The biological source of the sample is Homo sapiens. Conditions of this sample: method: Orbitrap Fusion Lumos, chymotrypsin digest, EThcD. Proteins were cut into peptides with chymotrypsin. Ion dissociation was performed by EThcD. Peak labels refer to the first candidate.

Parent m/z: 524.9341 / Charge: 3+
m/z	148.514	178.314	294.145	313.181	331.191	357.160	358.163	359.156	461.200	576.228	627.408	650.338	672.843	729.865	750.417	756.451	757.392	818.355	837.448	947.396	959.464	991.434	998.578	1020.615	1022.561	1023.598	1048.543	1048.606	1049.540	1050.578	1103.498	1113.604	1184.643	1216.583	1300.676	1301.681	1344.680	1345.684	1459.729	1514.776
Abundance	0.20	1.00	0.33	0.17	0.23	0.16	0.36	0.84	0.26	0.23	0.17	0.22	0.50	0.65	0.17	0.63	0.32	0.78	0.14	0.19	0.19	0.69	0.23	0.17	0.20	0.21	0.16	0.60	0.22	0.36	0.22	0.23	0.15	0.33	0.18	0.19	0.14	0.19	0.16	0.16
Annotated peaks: 627.408 is z5; 756.451 is z6 +E; 998.578 is z8 +LE; 1113.604 is z9 +D; 1184.643 is z10 +A; 650.338 is z11^2 +D; 461.200 is c5; 576.228 is c6 +D; 818.355 is c8 +LE; 947.396 is c9 +E; 1103.498 is c10 +R; 1216.583 is c11 +L; 1344.680 is c12 +K; 672.843 is c12^2; 729.865 is c13^2 +N; 1300.676 is z11+H; 358.163 is int DLE; 1301.681 is z11+H 13C; 1345.684 is c12 13C
Call: ADADADLEERLKNL
Chance of being right: 0.99
Close rivals: none close
Monoisotopic mass: 1571.7791 Da
Error: +0.9 ppm
Matched intensity: 47%
Bonds covered: 10 of 13
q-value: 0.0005
Species: Homo sapiens
Observed mass: 1571.780 Da